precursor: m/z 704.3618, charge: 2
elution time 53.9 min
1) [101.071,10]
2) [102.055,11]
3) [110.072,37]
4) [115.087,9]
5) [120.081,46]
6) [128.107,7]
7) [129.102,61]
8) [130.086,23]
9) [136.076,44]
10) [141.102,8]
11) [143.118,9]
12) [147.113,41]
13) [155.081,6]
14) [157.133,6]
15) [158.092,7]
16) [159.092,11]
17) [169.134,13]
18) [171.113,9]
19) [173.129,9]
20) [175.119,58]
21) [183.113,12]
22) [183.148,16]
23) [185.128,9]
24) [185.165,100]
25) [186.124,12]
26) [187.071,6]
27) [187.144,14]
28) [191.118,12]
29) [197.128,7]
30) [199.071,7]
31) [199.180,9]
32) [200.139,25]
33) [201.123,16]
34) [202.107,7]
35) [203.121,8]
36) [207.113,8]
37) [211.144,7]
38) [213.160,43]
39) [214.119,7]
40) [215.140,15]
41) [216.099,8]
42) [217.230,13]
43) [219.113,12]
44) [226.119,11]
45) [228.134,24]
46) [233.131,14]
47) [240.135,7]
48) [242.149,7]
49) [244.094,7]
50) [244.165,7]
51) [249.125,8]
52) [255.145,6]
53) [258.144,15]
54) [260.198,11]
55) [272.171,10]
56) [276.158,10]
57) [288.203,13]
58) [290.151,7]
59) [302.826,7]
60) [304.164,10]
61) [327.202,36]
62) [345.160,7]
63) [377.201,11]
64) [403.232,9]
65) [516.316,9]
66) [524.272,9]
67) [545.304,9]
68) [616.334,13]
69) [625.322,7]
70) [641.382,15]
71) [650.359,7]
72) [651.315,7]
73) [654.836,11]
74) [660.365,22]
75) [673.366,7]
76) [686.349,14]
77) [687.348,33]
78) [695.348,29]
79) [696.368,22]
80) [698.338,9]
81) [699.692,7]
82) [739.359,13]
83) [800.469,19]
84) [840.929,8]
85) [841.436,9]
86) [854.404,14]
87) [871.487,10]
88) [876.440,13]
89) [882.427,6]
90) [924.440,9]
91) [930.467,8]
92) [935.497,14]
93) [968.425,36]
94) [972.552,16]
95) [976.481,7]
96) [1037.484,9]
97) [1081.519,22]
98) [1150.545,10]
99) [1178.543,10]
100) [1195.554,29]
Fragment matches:
147.113	y(1) +K
276.158	y(2) +E
377.201	y(3) +T
524.272	y(4) +F
625.322	y(5) +T
739.359	y(6) +N
854.404	y(7) +D
968.425	y(8) +N
1081.519	y(9) +L
1195.554	y(10) +N
654.836	y(11)^2 +I
213.160	b(2) +VI
327.202	b(3) +N
129.102	y(1)-H2O
130.086	y(1)-NH3
258.144	y(2)-H2O
1178.543	y(10)-NH3
185.165	a(2)
695.348	prec-H2O^2
102.055	immonium E
120.081	immonium F
Plausible peptides: {"VINLNDNTFTEK": "99%"}
Molecular formula: C61H98N16O22
Precursor mass error: +3.5 ppm
Matched intensity: 38%
Bond coverage: 11 of 11
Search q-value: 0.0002
Taxon: Mus musculus
Measured neutral mass: 1406.709 Da

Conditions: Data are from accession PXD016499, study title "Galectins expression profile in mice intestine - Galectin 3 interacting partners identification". Sample origin: Mus musculus. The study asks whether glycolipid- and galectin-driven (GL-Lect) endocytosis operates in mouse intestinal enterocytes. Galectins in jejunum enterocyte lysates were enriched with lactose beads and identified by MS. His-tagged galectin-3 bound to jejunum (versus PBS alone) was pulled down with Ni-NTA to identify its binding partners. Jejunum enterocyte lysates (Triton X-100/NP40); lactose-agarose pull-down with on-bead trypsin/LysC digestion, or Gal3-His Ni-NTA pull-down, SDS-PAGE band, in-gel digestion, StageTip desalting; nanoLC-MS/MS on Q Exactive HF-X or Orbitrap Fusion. Sample details: strain: C57BL/6; material: jejunum enterocytes. For digestion, trypsin was used. Fragmented using HCD.